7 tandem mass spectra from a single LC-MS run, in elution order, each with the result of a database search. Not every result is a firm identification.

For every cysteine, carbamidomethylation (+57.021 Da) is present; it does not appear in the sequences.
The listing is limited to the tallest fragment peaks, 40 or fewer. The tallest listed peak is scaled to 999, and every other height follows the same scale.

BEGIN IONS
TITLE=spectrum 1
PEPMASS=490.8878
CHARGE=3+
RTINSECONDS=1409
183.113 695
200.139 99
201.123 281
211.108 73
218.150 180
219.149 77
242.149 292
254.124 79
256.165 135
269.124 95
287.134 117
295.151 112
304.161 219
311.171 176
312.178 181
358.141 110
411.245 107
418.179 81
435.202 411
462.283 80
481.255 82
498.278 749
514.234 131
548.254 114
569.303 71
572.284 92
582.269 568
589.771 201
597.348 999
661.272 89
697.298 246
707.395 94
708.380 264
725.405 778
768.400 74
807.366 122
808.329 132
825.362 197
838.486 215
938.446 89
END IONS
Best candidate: EVM(+15.99)NRQDFMER [99%]
Modified residues: oxidation on M3; Precursor mass error: +1.7 ppm; Explained intensity: 30%; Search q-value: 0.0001
Fragment assignments: 201.123 a2+, 211.108 b2-H2O+, 287.134 y2-NH3+, 304.161 y2+, 358.141 b3-H2O+, 418.179 y3-NH3+, 435.202 y3+, 514.234 NRQD internal, 548.254 y8++, 582.269 y4+, 697.298 y5+, 808.329 y6-NH3+, 825.362 y6+

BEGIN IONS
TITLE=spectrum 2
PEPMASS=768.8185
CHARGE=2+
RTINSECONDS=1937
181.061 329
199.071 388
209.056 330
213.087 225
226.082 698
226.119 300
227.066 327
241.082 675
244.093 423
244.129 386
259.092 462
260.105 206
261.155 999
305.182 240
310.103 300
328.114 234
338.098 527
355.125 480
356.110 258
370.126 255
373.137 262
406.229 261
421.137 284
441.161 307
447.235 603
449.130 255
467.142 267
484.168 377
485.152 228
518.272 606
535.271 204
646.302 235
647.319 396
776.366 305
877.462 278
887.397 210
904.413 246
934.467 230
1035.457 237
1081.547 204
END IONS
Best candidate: ENEEMQEEAWNK [99%]
Modified residues: none; Precursor mass error: +1.7 ppm; Explained intensity: 60%; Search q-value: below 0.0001
Fragment assignments: 226.082 b2-H2O+, 227.066 b2-NH3+, 241.082 EE-H2O internal, 244.093 b2+, 244.129 y2-NH3+, 259.092 EE internal, 260.105 MQ internal, 261.155 y2+, 355.125 b3-H2O+, 356.110 b3-NH3+, 373.137 b3+, 447.235 y3+, 484.168 b4-H2O+, 485.152 b4-NH3+, 518.272 y4+, 647.319 y5+, 776.366 y6+, 887.397 y7-NH3+, 904.413 y7+, 1035.457 y8+

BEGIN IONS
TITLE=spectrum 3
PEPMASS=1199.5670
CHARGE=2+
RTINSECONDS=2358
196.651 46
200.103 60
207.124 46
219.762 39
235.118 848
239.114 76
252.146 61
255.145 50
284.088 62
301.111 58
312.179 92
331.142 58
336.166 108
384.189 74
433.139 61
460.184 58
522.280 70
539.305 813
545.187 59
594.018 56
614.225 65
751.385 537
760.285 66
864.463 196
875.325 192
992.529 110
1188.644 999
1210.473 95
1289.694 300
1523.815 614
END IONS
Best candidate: AAGMEDGQDPHTPVQLPDNLHR [99%]
Modified residues: none; Precursor mass error: +2.6 ppm; Explained intensity: 93%; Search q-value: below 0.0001
Fragment assignments: 200.103 b3+, 207.124 PH-CO internal, 235.118 PH internal, 239.114 HT internal, 301.111 DGQ internal, 312.179 y2+, 331.142 b4+, 336.166 PHT internal, 433.139 GMED internal, 460.184 b5+, 522.280 y4-NH3+, 539.305 y4+, 614.225 b7-H2O+, 751.385 y6+, 760.285 b8+, 864.463 y7+, 875.325 b9+, 992.529 y8+, 1188.644 y10+, 1210.473 b12+, 1289.694 y11+, 1523.815 y13+

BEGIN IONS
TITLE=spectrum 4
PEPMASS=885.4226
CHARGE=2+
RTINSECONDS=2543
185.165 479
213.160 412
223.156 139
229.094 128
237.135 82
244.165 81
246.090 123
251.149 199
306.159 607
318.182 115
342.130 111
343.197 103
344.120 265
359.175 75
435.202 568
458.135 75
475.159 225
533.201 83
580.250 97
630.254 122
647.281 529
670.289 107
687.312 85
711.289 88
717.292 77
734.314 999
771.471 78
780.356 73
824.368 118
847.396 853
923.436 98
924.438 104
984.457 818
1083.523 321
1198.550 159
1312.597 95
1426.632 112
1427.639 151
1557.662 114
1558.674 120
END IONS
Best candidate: VLMNNDVHLSPDEMR [99%]
Modified residues: none; Precursor mass error: +4.0 ppm; Explained intensity: 88%; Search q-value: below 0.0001
Fragment assignments: 185.165 a2+, 213.160 b2+, 223.156 HL-CO internal, 229.094 NN internal, 237.135 VH internal, 246.090 MN internal, 251.149 HL internal, 306.159 y2+, 342.130 PDE internal, 344.120 NND internal, 359.175 LMN internal, 435.202 y3+, 475.159 MNND internal, 533.201 y4-NH3+, 630.254 y5-NH3+, 647.281 y5+, 670.289 b6-NH3+, 687.312 b6+, 717.292 y6-NH3+, 734.314 y6+, 847.396 y7+, 923.436 b8+, 924.438 b8+ isotope, 984.457 y8+, 1083.523 y9+, 1198.550 y10+, 1312.597 y11+, 1426.632 y12+, 1427.639 y12+ isotope

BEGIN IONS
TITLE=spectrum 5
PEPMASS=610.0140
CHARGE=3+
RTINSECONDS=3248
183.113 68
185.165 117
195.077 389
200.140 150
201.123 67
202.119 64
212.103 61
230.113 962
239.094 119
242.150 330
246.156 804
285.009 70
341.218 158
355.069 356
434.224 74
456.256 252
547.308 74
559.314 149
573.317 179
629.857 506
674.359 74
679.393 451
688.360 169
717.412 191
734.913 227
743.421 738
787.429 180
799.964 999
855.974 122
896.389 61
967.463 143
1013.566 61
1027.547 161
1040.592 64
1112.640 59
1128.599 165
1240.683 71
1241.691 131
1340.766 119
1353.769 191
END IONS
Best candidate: TQIQVLTTRVEALEAR [99%]
Modified residues: none; Precursor mass error: -0.7 ppm; Explained intensity: 72%; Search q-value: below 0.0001
Fragment assignments: 202.119 a2+, 212.103 b2-H2O+, 230.113 b2+, 242.150 QI internal, 246.156 y2+, 341.218 IQV internal, 456.256 RVEA internal, 559.314 y5+, 573.317 y10++, 629.857 y11++, 679.393 y12++, 688.360 y6+, 734.913 y13-NH3++, 743.421 y13++, 787.429 y7+, 799.964 y14++, 1027.547 y9-NH3+, 1128.599 y10-NH3+, 1241.691 y11-NH3+
Likely co-fragmented peptide: SNYDRPYVIGIISAEK [z=3] - 434.224 y4+, 547.308 y5+, 717.412 y7+, 896.389 b7+

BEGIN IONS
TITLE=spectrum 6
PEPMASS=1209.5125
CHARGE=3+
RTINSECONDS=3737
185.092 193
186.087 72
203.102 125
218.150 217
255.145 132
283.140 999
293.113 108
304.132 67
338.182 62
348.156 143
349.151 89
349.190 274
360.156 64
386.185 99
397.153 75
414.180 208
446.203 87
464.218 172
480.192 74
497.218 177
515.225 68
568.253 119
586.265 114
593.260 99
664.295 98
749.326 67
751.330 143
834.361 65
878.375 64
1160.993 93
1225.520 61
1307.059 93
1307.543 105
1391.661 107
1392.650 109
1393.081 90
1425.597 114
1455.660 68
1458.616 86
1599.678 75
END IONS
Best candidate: TTYPGQMTAYEFTEFCEDNRSSLM(+15.99)SAEDMAK [75%] / TTYPGQM(+15.99)TAYEFTEFCEDNRSSLMSAEDMAK [10%]
Positional isomers that this scan does not fully resolve.
Fragment assignments (best match): 185.092 b2-H2O+, 203.102 b2+, 218.150 y2+, 283.140 PGQ internal, 304.132 MTA internal, 348.156 b3-H2O+, 349.190 y3+, 414.180 PGQM internal, 446.203 y4-H2O+, 464.218 y4+, 497.218 y9-H2O++, 515.225 EDNR internal, 586.265 PGQMTA internal, 593.260 y5+, 664.295 y6+, 751.330 y7+, 834.361 y8-CH4SO+, 1225.520 b11-H2O+, 1391.661 y13-CH4SO+, 1455.660 y13+

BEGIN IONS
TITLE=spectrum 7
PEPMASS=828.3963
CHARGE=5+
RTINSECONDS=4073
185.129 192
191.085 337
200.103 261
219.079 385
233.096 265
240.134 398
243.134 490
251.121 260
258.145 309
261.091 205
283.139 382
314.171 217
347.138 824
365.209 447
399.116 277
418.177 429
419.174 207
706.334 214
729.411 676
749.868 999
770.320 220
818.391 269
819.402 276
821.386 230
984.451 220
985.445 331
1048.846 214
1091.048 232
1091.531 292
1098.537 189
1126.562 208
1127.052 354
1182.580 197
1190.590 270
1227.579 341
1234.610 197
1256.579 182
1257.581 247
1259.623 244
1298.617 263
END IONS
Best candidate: M(+15.99)AQALEMFGPTEDALHQAGIEFVHPAEEVEDGNLNRR [90%]
Modified residues: oxidation on M1; Precursor mass error: +3.2 ppm; Explained intensity: 45%; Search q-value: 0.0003
Fragment assignments: 191.085 a2+, 219.079 b2+, 283.139 b3-CH4SO+, 314.171 ALE internal, 347.138 b3+, 365.209 y6++, 418.177 b4+, 729.411 y6+, 749.868 y13++, 818.391 y14++, 1091.048 y19++, 1126.562 y20++, 1190.590 y21++

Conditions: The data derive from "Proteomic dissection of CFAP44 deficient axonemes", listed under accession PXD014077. The sample analysed here came from Leishmania mexicana MHOM/GT/2001/U1103. The study asks how loss of the axonemal protein CFAP44 changes the protein composition of the Leishmania mexicana flagellar axoneme. Flagellar skeletons were purified from CFAP44 knockout promastigotes and the parental Cas9 T7 line and compared by label-free quantitative proteomics. Sample details: strain: MHOM/GT/2001/U1103 Cas9 T7; material: flagellar skeletons (axonemes) of promastigotes; genotype: parental (Cas9 T7); extract: detergent- and salt-insoluble flagellar skeleton fraction. Digestion of the proteins employed trypsin. Instrument = Q Exactive; fragmentation = HCD.